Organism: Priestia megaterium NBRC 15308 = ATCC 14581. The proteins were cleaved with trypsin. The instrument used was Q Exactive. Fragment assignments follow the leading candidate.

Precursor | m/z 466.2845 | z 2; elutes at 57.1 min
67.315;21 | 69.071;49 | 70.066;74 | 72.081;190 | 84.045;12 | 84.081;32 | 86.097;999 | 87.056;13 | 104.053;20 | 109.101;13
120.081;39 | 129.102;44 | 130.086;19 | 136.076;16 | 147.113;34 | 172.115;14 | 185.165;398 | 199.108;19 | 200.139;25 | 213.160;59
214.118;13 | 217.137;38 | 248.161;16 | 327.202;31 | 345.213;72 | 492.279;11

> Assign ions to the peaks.
| m/z | ion |
|---|---|
| 147.11 | y1 +K |
| 248.16 | y2 +T |
| 345.21 | y3 +P |
| 492.28 | y4 +F |
| 213.16 | b2 +IV |
| 327.20 | b3 +N |
| 129.10 | y1-H2O |
| 130.09 | y1-NH3 |
| 185.17 | a2 |
| 199.11 | int(PT) |
| 214.12 | int(VN) |
| 70.07 | immonium P |
| 72.08 | immonium V |
| 84.08 | immonium K-NH3 |
| 86.10 | immonium L/I |
| 87.06 | immonium N |
| 120.08 | immonium F |

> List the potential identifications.
IVNLFPTK - 99%

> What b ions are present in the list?
b2 and b3.

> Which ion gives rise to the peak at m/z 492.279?
m/z 492.279, ion y4, the last 4 residues (FPTK), charge 1+.

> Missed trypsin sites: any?
None.

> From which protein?
PTS system glucose-specific EIICBA component (ptsG, A0A0B6AIX7), residues 582 to 589.